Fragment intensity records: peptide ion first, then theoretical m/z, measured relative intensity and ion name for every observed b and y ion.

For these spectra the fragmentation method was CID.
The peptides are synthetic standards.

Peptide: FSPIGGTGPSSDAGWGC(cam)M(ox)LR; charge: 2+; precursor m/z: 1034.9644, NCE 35
288.203 1 y2
332.160 1 b3
435.238 1 y3
445.245 1 b4
502.266 1 b5
559.287 1 b6
595.269 2 y4
628.263 1 y11++
652.291 12 y5
660.335 2 b7
676.790 1 y12++
705.300 1 y13++
717.357 1 b8
755.824 1 y14++
784.335 2 y15++
812.846 11 y16++
838.370 4 y6
869.388 3 y17++
895.391 9 y7
901.441 1 b10
917.914 100 y18++
961.430 4 y19++
966.428 11 y8
988.473 1 b11
1081.455 5 y9
1103.500 4 b12
1168.487 5 y10
1174.537 2 b13
1231.559 1 b14
1255.519 1 y11
1352.572 11 y12
1409.594 13 y13
1417.638 3 b15
1474.660 1 b16
1510.641 4 y14
1567.663 4 y15
1624.684 8 y16
1634.690 1 b17
1737.768 1 y17
1781.726 1 b18
1834.821 1 y18
1894.810 1 b19

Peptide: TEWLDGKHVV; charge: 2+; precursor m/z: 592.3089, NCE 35
217.155 5 y2
231.098 20 b2
270.169 1 y5++
354.214 9 y3
384.224 1 y7++
417.177 25 b3
477.264 82 y8++
482.309 2 y4
484.235 36 b8++
530.261 10 b4
533.769 100 b9++
539.330 23 y5
541.785 20 y9++
645.288 8 b5
654.357 31 y6
702.309 2 b6
767.441 29 y7
830.404 4 b7
953.520 27 y8
967.463 6 b8
1066.532 1 b9
1082.563 1 y9

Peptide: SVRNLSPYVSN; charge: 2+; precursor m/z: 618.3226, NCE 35
187.108 1 b2
220.093 19 y2
319.161 5 y3
329.188 1 b6++
343.209 3 b3
377.714 1 b7++
457.252 1 b4
459.246 4 b8++
482.225 2 y4
508.780 30 b9++
525.272 3 y9++
552.296 60 b10++
570.336 24 b5
579.277 83 y5
657.368 100 b6
666.309 18 y6
754.421 1 b7
779.393 1 y7
893.436 3 y8
917.484 22 b8
1016.552 84 b9
1049.537 3 y9
1103.584 11 b10

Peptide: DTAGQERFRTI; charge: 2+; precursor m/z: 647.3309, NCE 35
217.082 1 b2
233.150 1 y2
288.119 1 b3
345.140 1 b4
346.714 4 y5++
389.251 1 y3
411.235 1 y6++
453.209 1 b8++
475.264 1 y7++
503.775 1 y8++
531.260 10 b9++
536.319 4 y4
539.294 2 y9++
581.784 7 b10++
589.817 100 y10++
602.242 1 b6
692.420 3 y5
758.343 2 b7
821.463 1 y6
905.411 1 b8
949.521 1 y7
1006.543 1 y8
1061.512 1 b9
1077.580 1 y9
1162.560 1 b10

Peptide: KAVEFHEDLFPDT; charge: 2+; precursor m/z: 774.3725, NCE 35
235.092 1 y2
299.208 1 b3
332.145 32 y3
356.692 1 b6++
421.214 1 b7++
428.250 1 b4
479.214 10 y4
487.217 1 y8++
535.269 2 b9++
575.319 2 b5
592.298 1 y5
608.803 16 b10++
625.272 1 y10++
657.330 8 b11++
707.325 1 y6
710.325 1 y12++
712.378 3 b6
714.843 30 b12++
836.367 1 y7
841.420 3 b7
956.447 4 b8
973.426 4 y8
1069.531 17 b9
1120.495 3 y9
1216.600 100 b10
1249.537 2 y10
1313.652 1 b11
1348.606 1 y11
1419.643 1 y12
1428.679 1 b12

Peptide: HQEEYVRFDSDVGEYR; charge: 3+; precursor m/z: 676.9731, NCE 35
266.125 6 b2
312.161 1 y5++
338.182 25 y2
344.140 1 b5++
395.167 2 b3
467.225 1 y3
471.725 3 b7++
524.210 8 b4
524.246 8 y4
544.238 1 y9++
545.259 3 b8++
602.773 22 b9++
622.289 6 y10++
623.315 35 y5
671.823 1 y11++
687.273 2 b5
703.802 31 b11++
738.342 2 y6
753.336 21 b12++
753.355 21 y12++
781.847 6 b13++
786.342 2 b6
817.876 22 y13++
825.374 16 y7
846.368 46 b14++
882.397 100 y14++
927.900 1 b15++
940.401 4 y8
942.443 1 b7
946.427 81 y15++
1087.469 2 y9
1089.511 1 b8
1204.538 1 b9
1406.597 1 b11
1562.687 1 b13